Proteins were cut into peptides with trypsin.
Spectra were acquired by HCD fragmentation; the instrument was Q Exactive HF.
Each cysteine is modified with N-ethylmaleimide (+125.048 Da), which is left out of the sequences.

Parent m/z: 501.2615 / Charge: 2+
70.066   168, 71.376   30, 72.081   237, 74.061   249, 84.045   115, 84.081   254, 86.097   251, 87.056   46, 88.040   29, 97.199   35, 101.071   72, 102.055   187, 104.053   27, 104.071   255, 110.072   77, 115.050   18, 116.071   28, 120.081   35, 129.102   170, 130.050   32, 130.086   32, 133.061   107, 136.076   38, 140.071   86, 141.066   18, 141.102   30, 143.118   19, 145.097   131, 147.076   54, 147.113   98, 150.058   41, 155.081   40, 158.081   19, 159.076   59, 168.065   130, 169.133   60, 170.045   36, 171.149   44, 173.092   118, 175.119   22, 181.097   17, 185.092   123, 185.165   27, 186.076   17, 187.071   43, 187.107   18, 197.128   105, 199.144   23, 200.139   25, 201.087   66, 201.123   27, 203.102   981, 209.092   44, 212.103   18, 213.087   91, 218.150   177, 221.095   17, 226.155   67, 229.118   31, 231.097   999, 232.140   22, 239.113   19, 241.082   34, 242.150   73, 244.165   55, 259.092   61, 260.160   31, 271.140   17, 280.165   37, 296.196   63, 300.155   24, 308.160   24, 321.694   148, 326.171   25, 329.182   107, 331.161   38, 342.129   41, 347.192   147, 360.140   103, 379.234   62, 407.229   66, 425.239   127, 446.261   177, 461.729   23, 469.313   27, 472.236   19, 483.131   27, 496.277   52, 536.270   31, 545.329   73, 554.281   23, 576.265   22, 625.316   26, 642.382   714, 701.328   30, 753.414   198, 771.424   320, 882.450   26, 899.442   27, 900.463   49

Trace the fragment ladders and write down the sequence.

The precursor is at m/z 501.2615, its charge is 2+, and its neutral mass is 1000.508 Da.

Start at 19.018 (water plus a proton) and follow the y series from the C-terminus:
y1 147.113: +128.095 = K
y2 218.150: +71.037 = A
y3 347.192: +129.042 = E
y4 446.261: +99.069 = V
y5 545.329: +99.068 = V
y6 642.382: +97.053 = P
y7 771.424: +129.042 = E
y8 900.463: +129.039 = E
Last y ion to whole peptide (MH+): 101.05 = T

b ions read from the N-terminal end; the starting point is a proton (1.007):
b2 231.097: +230.090 = a gap, perhaps E + T, or M + V
b3 360.140: +129.043 = E

The spectrum matches TEEPVVEAK, whose calculated mass is 1000.508 Da.

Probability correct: 99%
Fragment annotation: 70.066 imm P | 72.081 imm V | 74.061 a1 | 84.045 imm E-H2O | 84.081 imm K-NH3 | 102.055 imm E | 129.102 y1-H2O | 130.086 y1-NH3 | 147.113 y1 | 169.133 int(PV-CO) | 171.149 int(VV-CO) | 173.092 int(EA-CO) | 197.128 int(PV) | 199.144 int(VV) | 200.139 y2-H2O | 201.087 int(EA) | 201.123 y2-NH3 | 203.102 a2 | 213.087 b2-H2O | 218.150 y2 | 229.118 int(VE) | 231.097 b2 | 241.082 int(EE-H2O) | 259.092 int(EE) | 296.196 int(PVV) | 300.155 int(VEA) | 308.160 int(EPV-H2O) | 321.694 y6++ | 326.171 int(EPV) | 329.182 y3-H2O | 342.129 b3-H2O | 347.192 y3 | 360.140 b3 | 425.239 int(EPVV) | 446.261 y4 | 496.277 int(PVVEA) | 545.329 y5 | 642.382 y6 | 753.414 y7-H2O | 771.424 y7 | 882.450 y8-H2O | 900.463 y8